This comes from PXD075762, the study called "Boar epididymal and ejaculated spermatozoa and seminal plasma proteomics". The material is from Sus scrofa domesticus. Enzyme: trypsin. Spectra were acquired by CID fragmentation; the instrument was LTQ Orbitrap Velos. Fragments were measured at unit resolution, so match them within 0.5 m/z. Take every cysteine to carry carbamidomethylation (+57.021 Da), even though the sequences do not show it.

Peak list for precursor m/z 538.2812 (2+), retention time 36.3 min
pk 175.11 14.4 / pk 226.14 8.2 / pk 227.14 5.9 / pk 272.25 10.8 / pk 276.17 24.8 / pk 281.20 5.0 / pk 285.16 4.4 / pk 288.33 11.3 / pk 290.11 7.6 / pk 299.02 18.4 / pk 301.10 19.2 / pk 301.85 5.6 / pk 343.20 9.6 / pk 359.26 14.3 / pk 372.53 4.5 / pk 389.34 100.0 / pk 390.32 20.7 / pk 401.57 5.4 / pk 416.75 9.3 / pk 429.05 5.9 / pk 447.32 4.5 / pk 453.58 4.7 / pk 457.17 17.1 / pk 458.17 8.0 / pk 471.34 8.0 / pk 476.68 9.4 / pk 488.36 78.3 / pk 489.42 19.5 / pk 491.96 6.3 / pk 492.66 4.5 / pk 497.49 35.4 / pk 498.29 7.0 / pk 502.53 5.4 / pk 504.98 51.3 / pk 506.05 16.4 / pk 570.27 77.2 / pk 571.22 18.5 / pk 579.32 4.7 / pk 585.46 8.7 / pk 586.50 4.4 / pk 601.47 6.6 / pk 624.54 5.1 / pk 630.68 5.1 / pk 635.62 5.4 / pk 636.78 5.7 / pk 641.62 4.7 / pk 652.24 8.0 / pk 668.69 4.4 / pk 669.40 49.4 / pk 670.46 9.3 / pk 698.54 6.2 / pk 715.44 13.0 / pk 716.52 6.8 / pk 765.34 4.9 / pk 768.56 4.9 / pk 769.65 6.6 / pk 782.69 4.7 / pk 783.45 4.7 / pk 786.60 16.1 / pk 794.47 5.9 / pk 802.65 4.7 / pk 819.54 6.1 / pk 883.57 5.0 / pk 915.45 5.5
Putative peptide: ECANLVLTR (prob. 99%)
Formula: C44H78N14O15S
Calculated mass: 1074.5492 Da
Precursor error: -1.2 ppm
Bond coverage: 7 of 8
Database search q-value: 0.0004
Neutral mass: 1074.548 Da
Order taken from the database: E1-C2
Identified fragments:
mz,ion
175.11,y1
276.17,y2
389.34,y3
488.36,y4
601.47,y5
715.44,y6
786.60,y7
290.11,b2
471.34,y4-NH3
768.56,y7-H2O
343.20,b3-H2O
457.17,b4-H2O
570.27,b5-H2O
669.40,b6-H2O
390.32,y3 13C
489.42,y4 13C
670.46,b6-H2O 13C
716.52,y6 13C